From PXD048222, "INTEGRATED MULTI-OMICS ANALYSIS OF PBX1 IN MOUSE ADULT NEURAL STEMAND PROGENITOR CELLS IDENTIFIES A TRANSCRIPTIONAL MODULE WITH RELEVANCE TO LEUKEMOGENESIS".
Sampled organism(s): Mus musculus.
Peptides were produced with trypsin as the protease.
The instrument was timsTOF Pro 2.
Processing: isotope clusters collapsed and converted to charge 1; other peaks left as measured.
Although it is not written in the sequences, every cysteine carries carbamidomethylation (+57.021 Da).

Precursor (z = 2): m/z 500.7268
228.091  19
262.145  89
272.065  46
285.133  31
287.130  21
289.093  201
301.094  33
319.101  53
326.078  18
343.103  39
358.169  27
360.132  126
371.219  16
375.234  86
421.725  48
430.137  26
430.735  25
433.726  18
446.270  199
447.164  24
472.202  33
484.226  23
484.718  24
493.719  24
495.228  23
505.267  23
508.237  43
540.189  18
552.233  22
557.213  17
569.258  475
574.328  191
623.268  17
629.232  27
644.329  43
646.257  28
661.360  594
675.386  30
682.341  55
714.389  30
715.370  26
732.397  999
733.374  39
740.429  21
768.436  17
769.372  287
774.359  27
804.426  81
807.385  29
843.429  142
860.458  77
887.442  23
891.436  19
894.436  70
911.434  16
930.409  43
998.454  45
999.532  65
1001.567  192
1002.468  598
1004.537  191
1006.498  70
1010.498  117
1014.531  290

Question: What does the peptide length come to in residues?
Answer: The peptide has 8 residues.

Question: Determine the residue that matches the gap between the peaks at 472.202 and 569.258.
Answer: A difference of 97.056 is observed; it matches proline (P), residue mass 97.053.

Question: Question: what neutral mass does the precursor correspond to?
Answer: 999.439 Da. Working: subtract the proton mass 1.00728 from the m/z, then multiply by 2.

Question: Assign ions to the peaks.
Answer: y3 +HCR at 472.20, y4 +P at 569.26, y4++ at 285.13, y5 +L at 682.34, y6 +S at 769.37, b3 +ACS at 319.10, y4-NH3 at 552.23, b3-H2O at 301.09

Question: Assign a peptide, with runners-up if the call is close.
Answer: ACSLPHCR 95%

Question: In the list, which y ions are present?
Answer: y3, y4, y5 and y6.

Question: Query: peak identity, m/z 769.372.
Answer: Ion y6 is the peak at m/z 769.372: the last 6 residues (SLPHCR), charge 1+.

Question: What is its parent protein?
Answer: Histone lysine acetyltransferase CREBBP (Crebbp, P45481), residues 378 to 385; it is shared, with other genes numbering 1.